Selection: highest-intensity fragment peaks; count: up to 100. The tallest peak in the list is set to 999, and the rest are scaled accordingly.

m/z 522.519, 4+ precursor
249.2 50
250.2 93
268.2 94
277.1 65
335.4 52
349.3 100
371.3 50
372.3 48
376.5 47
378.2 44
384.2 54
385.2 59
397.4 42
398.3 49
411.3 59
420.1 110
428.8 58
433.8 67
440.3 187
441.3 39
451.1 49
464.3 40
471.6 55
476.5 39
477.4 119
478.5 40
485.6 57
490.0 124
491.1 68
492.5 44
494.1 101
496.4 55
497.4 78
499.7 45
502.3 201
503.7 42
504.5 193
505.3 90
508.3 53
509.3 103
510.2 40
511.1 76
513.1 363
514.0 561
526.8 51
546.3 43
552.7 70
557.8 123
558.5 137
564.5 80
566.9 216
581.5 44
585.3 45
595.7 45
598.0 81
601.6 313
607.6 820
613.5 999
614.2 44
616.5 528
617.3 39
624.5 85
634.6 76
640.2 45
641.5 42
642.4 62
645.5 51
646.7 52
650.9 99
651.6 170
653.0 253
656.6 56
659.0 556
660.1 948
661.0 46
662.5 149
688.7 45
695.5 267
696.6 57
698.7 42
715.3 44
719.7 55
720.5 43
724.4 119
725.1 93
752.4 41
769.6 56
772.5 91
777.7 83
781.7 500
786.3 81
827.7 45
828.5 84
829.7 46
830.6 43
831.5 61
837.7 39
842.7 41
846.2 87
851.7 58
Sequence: LK[+8.0142]FENESVEHFANHEIK[+8.0142]
Certainty: 50%
Not ruled out: LK[+8.0142]FENESVEHFANHELK[+8.0142] - 50%
These differ only by I and L, which have the same mass.
Observed mass: 2086.047 Da
Peaks accounted for for the leading candidate: 250.2 [b2], 268.2 [y2], 502.3 [y8++], 509.3 [b4-NH3], 510.2 [b4-NH3 13C], 564.5 [y14+++ or b14+++], 566.9 [y9++], 613.5 [y15+++], 616.5 [y10++], 659.0 [y16+++], 660.1 [y11++], 724.4 [y12++], 777.7 [b13++], 781.7 [y13++], 846.2 [y14++ or b14++]

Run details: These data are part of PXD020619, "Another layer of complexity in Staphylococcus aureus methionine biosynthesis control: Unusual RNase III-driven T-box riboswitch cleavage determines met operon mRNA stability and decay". The sample under study is from Staphylococcus aureus subsp. aureus str. Newman. Cleaved with trypsin. Ion dissociation was performed by CID. MS2 resolution: low (0.5 m/z tolerance).